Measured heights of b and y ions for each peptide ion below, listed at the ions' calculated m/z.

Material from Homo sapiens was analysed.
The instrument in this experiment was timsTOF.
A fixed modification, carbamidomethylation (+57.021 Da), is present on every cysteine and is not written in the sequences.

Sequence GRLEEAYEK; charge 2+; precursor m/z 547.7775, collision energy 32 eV
(276.155 55) [y2],(439.219 61) [y3],
(456.257 45) [b4],(510.256 30) [y4],
(585.299 67) [b5],(639.298 24) [y5],
(656.336 100) [b6],(768.341 26) [y6],
(819.400 51) [b7],(881.425 37) [y7],
(948.442 38) [b8]

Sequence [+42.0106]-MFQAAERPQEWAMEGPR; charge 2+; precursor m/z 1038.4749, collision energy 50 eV
(329.193 100) [y3],(449.185 66) [b3],
(520.222 77) [b4],(846.393 89) [y7],
(876.403 45) [b7],(1200.547 27) [y10],
(1230.557 10) [b10]

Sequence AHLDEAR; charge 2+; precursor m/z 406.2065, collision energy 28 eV
(209.103 30) [b2],(322.187 33) [b3],
(375.199 32) [y3],(490.226 11) [y4],
(566.257 25) [b5],(603.310 100) [y5],
(740.369 23) [y6]